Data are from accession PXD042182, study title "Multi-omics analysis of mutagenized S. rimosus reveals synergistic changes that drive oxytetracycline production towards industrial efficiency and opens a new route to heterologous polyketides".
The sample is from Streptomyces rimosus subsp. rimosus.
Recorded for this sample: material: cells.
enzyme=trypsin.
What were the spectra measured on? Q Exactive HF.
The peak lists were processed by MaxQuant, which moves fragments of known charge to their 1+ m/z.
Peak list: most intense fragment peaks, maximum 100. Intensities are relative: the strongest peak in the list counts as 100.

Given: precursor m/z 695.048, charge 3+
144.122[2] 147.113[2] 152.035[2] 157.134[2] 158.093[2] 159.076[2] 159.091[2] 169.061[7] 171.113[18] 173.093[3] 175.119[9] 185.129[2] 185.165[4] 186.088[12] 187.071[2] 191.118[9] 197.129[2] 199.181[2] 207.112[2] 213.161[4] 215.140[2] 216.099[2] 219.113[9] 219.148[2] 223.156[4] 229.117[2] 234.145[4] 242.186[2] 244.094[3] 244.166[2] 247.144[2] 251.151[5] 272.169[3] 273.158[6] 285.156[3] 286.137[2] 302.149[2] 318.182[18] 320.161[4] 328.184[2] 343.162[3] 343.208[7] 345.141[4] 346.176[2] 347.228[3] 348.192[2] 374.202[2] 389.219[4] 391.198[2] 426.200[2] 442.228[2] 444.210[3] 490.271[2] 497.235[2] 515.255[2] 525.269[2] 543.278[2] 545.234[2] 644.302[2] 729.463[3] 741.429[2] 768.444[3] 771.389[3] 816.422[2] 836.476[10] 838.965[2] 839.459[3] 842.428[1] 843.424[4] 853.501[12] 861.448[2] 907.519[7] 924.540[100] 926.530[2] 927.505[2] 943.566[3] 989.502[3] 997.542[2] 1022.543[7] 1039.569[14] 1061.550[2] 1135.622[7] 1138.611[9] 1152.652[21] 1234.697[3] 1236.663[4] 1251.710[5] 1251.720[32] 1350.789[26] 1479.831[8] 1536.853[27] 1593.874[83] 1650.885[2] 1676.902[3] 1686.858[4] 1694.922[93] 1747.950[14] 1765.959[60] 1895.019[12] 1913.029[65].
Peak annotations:
m/z 175.12: y1 +R
m/z 343.21: y3 +PA
m/z 853.50: y8
m/z 924.54: y9 +A
m/z 1039.57: y10 +D
m/z 1152.65: y11 +L
m/z 1251.72: y12 +V
m/z 1350.79: y13 +V
m/z 1479.83: y14 +E
m/z 1536.85: y15 +G
m/z 1593.87: y16 +G
m/z 1694.92: y17 +T
m/z 1765.96: y18 +A
m/z 1913.03: y19 +F
m/z 171.11: b2 +AV
m/z 318.18: b3 +F
m/z 389.22: b4 +A
m/z 490.27: b5 +T
m/z 158.09: y1-17
m/z 836.48: y8-17
m/z 907.52: y9-17
m/z 1022.54: y10-17
m/z 1135.62: y11-17
m/z 1234.70: y12-17
m/z 1676.90: y17-18
m/z 838.97: y17-18^2
m/z 839.46: y17-17^2
m/z 1747.95: y18-18
m/z 1895.02: y19-18
m/z 997.54: y20-18^2
m/z 159.08: int TG
m/z 169.06: int GE-18
m/z 173.09: int AT
m/z 185.17: int VL-28
m/z 187.07: int GE
m/z 191.12: int FA-28
m/z 213.16: int VL
m/z 216.10: int TGG
m/z 219.11: int FA
m/z 219.15: int VF-28
m/z 229.12: int EV
m/z 244.09: int GGE
m/z 247.14: int VF
m/z 302.15: int FAT-18
m/z 320.16: int FAT
m/z 343.16: int GGEV
m/z 345.14: int TGGE
Top candidate: AVFATGGEVVLDAPLSGRPAR (prob. 99%)
Molecular formula: C92H151N27O28 | Monoisotopic mass: 2082.1222 Da | Intensity explained: 83% | Cleavages seen: 14 of 20 | From protein: Peptide chain release factor 1 (SRIMR7_36285, A0ABY3ZBE1) | Taxon: Streptomyces rimosus | Order taken from the database: A1-V2, P14-R18, P19-A20